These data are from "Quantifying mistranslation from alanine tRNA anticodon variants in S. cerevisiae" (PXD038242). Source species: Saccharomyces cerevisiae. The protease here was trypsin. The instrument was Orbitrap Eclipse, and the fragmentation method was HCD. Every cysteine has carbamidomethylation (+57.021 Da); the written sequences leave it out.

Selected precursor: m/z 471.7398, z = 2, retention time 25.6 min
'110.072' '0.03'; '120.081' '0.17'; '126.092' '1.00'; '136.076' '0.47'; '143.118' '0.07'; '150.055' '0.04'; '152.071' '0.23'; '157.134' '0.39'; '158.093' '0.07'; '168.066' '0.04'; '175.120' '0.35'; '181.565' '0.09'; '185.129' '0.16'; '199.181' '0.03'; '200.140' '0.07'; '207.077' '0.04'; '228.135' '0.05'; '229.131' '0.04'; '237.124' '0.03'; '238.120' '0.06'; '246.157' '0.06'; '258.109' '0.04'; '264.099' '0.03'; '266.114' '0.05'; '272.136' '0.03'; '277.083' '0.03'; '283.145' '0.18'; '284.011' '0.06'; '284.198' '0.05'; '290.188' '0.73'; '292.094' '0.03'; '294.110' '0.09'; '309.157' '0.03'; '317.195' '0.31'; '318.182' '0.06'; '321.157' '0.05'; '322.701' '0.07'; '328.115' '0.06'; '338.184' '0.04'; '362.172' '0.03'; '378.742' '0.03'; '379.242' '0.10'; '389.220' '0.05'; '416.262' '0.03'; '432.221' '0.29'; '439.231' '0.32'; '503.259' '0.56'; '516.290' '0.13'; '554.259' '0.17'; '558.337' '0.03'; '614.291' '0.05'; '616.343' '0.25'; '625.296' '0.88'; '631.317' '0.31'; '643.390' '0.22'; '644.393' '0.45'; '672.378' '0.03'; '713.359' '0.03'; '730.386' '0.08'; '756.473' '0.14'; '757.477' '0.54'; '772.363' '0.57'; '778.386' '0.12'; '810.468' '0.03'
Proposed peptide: K(ac)FADTYR
Probability correct: 99%
PTMs: acetylation on K1
Share of listed intensity explained: 46%
Bonds covered: 6 of 6
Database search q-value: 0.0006
Observed mass: 941.465 Da
Order not shown by the fragments: none
Assignments:
ion	m/z
y1	175.120
y2	338.184
y3	439.231
y4	554.259
y5	625.296
y6	772.363
b2	318.182
b3	389.220
y1-NH3	158.093
y2-NH3	321.157
a1	143.118
a2	290.188
imm. F	120.081
imm. K(ac)-NH3	126.092
imm. Y	136.076